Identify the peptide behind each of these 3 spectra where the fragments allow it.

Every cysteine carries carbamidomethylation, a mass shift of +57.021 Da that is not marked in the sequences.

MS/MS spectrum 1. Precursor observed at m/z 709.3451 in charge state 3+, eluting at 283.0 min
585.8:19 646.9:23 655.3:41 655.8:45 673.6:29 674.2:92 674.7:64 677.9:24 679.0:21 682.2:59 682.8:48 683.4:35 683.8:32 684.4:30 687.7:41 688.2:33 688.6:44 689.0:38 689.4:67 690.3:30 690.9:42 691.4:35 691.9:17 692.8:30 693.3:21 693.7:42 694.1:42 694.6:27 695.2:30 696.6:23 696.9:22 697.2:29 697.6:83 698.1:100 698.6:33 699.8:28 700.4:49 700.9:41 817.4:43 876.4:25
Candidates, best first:
1. FRPDNFVFGQTGAGNNWAK (prob. 0.50)
Annotated peaks:
585.8 19 none
646.9 23 none
655.3 41 b(11) 2+
655.8 45 none
673.6 29 none
674.2 92 none
674.7 64 none
677.9 24 none
679.0 21 none
682.2 59 none
682.8 48 none
683.4 35 none
683.8 32 none
684.4 30 none
687.7 41 none
688.2 33 none
688.6 44 none
689.0 38 none
689.4 67 y(6)
690.3 30 y(6) 13C
690.9 42 none
691.4 35 none
691.9 17 none
692.8 30 none
693.3 21 none
693.7 42 none
694.1 42 none
694.6 27 none
695.2 30 none
696.6 23 none
696.9 22 none
697.2 29 none
697.6 83 none
698.1 100 none
698.6 33 none
699.8 28 none
700.4 49 none
700.9 41 none
817.4 43 y(8)
876.4 25 b(7)

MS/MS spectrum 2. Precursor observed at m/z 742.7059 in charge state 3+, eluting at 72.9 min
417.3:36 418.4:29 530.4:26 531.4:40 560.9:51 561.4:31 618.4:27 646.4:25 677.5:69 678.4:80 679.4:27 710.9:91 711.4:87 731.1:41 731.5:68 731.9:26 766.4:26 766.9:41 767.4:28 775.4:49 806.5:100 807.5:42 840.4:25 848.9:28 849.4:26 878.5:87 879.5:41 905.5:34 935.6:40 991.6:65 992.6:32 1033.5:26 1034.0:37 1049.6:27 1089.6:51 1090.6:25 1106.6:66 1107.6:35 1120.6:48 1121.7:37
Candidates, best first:
1. IGLFQSEMLTGNQLASVDFR (prob. 0.20)
2. SSITATLM(+15.99)LGN(+0.98)ESVQSESARK (prob. 0.10)
3. SSITATLM(+15.99)LGNESVQ(+0.98)SESARK (prob. 0.05)
Annotated peaks (first sequence):
417.3 36 none
418.4 29 none
530.4 26 none
531.4 40 none
560.9 51 b(10) 2+
561.4 31 none
618.4 27 a(6)
646.4 25 b(6)
677.5 69 none
678.4 80 none
679.4 27 none
710.9 91 none
711.4 87 none
731.1 41 none
731.5 68 none
731.9 26 none
766.4 26 none
766.9 41 b(14) 2+
767.4 28 none
775.4 49 b(7)
806.5 100 none
807.5 42 y(7)
840.4 25 none
848.9 28 none
849.4 26 none
878.5 87 none
879.5 41 none
905.5 34 none
935.6 40 y(8)
991.6 65 none
992.6 32 none
1033.5 26 none
1034.0 37 none
1049.6 27 y(9)
1089.6 51 none
1090.6 25 none
1106.6 66 y(10)
1107.6 35 y(10) 13C
1120.6 48 b(10)
1121.7 37 b(10) 13C

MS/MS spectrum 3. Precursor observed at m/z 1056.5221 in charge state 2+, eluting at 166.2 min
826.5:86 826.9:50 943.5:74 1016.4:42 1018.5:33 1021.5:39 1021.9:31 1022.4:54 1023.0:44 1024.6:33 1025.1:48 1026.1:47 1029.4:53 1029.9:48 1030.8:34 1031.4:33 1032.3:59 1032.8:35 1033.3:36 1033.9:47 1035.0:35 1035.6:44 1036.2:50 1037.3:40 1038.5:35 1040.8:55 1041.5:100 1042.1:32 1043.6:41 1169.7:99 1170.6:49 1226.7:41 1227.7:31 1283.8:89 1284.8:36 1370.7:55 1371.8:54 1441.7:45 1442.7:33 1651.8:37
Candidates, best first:
1. TAEAPLSDTLAVGGSVAYFSR (prob. 0.35)
Annotated peaks:
826.5 86 none
826.9 50 none
943.5 74 y(9)
1016.4 42 none
1018.5 33 none
1021.5 39 none
1021.9 31 none
1022.4 54 none
1023.0 44 none
1024.6 33 none
1025.1 48 none
1026.1 47 none
1029.4 53 none
1029.9 48 none
1030.8 34 none
1031.4 33 none
1032.3 59 none
1032.8 35 none
1033.3 36 none
1033.9 47 none
1035.0 35 none
1035.6 44 none
1036.2 50 none
1037.3 40 none
1038.5 35 none
1040.8 55 none
1041.5 100 none
1042.1 32 none
1043.6 41 none
1169.7 99 b(12)
1170.6 49 b(12) 13C
1226.7 41 y(12)
1227.7 31 y(12) 13C
1283.8 89 b(14)
1284.8 36 b(14) 13C
1370.7 55 b(15)
1371.8 54 b(15) 13C
1441.7 45 none
1442.7 33 y(14)
1651.8 37 none

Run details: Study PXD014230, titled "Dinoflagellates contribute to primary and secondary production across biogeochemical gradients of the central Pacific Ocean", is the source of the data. Metaproteomic study of protist (especially dinoflagellate) metabolism along a meridional transect of the central Pacific Ocean spanning oligotrophic to equatorial upwelling waters. Particulate biomass was collected by large-volume in situ pumps at several stations and depths from 20 to 1,900 m. The digesting enzyme was trypsin. The spectra were recorded on Orbitrap Fusion. Fragment masses are of low resolution, good to about 0.5 m/z.